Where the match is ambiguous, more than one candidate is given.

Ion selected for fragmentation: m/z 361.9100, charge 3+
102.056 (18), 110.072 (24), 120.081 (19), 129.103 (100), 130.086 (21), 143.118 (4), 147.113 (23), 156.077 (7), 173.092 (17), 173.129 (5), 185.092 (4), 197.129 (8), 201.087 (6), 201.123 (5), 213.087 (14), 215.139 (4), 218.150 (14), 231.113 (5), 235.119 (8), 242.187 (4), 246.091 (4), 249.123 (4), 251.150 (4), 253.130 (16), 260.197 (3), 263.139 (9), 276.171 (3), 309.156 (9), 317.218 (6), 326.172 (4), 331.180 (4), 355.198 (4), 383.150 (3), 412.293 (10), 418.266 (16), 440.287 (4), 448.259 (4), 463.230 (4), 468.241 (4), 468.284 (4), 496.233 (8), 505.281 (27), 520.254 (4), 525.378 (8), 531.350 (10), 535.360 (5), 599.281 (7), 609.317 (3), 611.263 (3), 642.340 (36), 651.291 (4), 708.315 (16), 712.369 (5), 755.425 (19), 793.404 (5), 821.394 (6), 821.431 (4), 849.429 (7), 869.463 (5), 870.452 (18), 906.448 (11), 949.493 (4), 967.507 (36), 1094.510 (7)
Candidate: LKTPILSIAK - 0.90
Modified residues: none
Calculated mass: 1082.7063 Da
Precursor error: +1.7 ppm
Intensity explained: 31%
Observed mass: 1082.708 Da
Labelled peaks: {"129.103": "y1-H2O", "130.086": "y1-NH3", "147.113": "y1", "201.123": "y2-NH3", "218.150": "y2", "242.187": "b2", "412.293": "a4", "418.266": "y4", "440.287": "b4", "531.350": "y5", "535.360": "b5-H2O"}
Likely interfering peptide: AEFKPDLHGMGIK (4+), giving b2 201.087, y2 260.197, y3 317.218, y4 448.259, y5 505.281, y6 642.340, y7 755.425, y8 870.452, y9 967.507

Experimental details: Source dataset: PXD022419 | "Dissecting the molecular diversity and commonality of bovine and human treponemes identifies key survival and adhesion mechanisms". The sample: organism: Treponema phagedenis; material: cell pellet. Protease used: trypsin. The instrument was Q Exactive.